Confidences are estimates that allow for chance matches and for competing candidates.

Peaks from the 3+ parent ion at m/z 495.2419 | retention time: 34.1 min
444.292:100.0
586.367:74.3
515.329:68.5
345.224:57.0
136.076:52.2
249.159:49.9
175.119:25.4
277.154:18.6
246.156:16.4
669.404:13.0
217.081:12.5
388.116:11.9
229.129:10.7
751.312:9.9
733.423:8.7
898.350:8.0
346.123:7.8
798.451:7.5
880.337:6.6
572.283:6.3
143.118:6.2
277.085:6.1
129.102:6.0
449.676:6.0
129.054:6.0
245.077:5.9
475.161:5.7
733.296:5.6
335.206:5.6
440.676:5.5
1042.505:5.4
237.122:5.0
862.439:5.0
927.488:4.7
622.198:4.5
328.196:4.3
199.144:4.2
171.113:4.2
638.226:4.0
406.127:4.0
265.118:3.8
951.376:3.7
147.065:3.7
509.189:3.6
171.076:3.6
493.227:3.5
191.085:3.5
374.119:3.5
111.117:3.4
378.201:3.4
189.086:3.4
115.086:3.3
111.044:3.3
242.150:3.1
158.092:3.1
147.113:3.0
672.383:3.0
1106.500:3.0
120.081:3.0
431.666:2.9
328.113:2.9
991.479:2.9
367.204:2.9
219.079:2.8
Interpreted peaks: y1 175.119, y2 246.156, y3 345.224, y4 444.292, y5 515.329, y6 586.367, y7 2+ 367.204, y8 862.439, y9 991.479, b2 277.154, b3 378.201, b4 493.227, b6 751.312, b7 898.350, y1-NH3 158.092, y2-NH3 229.129, y3-NH3 328.196, y7-CH4SO 669.404, y7-CH4SO 2+ 335.206, y8-CH4SO 798.451, y9-CH4SO 927.488, b6-H2O 733.296, b7-H2O 880.337, b8-H2O 951.376, a2 249.159, internal AV-CO 143.118, internal AV 171.113, internal TD-CO 189.086, internal M(ox)A-CO 191.085, internal VV 199.144, internal TD 217.081, internal M(ox)A 219.079, internal YT-CO 237.122, internal AAV 242.150, internal DE 245.077, internal YT 265.118, internal EM(ox) 277.085, internal TDE-H2O 328.113, internal TDE 346.123, internal DEE 374.119, internal EEM(ox)-H2O 388.116, internal EEM(ox) 406.127, internal YTDE 509.189, imm Y 136.076
Proposed peptide: IYTDEEM(ox)AAVVAR
Confidence: very high, 99%
Could also be: none found
Elemental formula: C63H102N16O23S
Theoretical neutral mass: 1482.7024 Da
Precursor mass error: +1.0 ppm
Intensity explained: 88%
Bond coverage: 11 of 12
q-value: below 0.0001
Protein match: Proteasome subunit alpha type (SMACR_01694, A0A8S9A458)
Neutral mass: 1482.704 Da

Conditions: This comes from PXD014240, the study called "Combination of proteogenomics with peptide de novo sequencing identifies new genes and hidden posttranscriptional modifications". This one is from Sordaria macrospora. Sample conditions: strain: R19027 (wild type); genotype: wild type; genome: PRJNA391581; material: mycelium; time: 7 days; medium: BMM liquid medium; method: trypsin digestion, pH 8. Proteolysis: trypsin.